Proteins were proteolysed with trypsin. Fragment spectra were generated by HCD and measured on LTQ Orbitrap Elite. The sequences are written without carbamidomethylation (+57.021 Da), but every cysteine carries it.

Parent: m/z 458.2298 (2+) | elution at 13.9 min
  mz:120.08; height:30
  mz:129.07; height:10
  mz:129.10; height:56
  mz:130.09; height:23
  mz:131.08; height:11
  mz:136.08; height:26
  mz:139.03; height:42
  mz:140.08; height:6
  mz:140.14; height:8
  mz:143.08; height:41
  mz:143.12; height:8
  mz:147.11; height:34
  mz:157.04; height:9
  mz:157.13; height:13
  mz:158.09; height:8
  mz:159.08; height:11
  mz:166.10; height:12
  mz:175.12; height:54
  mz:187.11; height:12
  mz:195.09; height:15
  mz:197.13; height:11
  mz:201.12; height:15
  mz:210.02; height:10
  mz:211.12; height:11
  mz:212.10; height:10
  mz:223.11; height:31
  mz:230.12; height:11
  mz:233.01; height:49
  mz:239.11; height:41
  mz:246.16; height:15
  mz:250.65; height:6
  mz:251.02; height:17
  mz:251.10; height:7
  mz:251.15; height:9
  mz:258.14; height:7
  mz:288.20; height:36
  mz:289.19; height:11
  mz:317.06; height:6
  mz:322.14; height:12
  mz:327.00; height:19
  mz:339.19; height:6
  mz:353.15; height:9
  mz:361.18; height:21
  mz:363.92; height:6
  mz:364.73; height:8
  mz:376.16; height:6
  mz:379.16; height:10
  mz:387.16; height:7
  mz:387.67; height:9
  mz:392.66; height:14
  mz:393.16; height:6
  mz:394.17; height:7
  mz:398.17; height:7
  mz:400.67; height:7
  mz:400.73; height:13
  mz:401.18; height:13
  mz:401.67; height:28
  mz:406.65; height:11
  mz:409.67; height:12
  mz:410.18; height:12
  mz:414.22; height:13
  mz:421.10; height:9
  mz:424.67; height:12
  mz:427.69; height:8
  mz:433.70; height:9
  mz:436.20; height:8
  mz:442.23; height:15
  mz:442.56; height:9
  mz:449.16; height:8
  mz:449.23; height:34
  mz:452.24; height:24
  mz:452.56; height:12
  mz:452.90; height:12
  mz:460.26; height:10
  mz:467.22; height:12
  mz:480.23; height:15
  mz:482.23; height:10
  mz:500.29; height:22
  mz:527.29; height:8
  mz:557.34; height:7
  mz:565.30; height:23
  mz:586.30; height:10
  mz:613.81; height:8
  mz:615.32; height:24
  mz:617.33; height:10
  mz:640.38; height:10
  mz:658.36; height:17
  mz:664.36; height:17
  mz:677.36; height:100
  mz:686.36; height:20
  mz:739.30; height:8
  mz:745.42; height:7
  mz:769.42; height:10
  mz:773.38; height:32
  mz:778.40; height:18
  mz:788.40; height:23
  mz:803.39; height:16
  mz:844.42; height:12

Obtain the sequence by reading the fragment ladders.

Neutral mass 914.445 Da (precursor m/z 458.2298, 2+).

y ladder from the C-terminus, baseline water + proton = 19.018:
y1 147.11: +128.09 = K
y3 289.19: +142.08 = maybe A + A
y5 615.32: +326.13 = maybe Y + Y
y6 686.36: +71.04 = A
y7 773.38: +87.02 = S
y8 844.42: +71.04 = A
Delta mass, final y ion to intact peptide (MH+): 71.03 = A

b series, read from the N-terminus, starting from a proton (1.007):
b2 143.08: +142.07 = maybe A + A
b3 230.12: +87.04 = S

Partial sequence: AASA[326.13][142.08]K.

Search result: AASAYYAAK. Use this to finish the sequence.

The gap of 326.13 is YY, calculated 326.127.
The gap of 142.08 is AA, calculated 142.074.
The whole peptide comes to 914.450 Da, against 914.445 measured.

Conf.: firm, 99%
Identified fragments: y1-H2O 129.10 | b2 143.08 | y1 147.11 | precursor-H2O^2 449.23 | y7 773.38 | Y immonium 136.08 | y5 615.32 | y1-NH3 130.09 | y6 686.36 | y2-NH3 201.12 | y8 844.42 | b3 230.12 | y3 289.19 | b3-H2O 212.10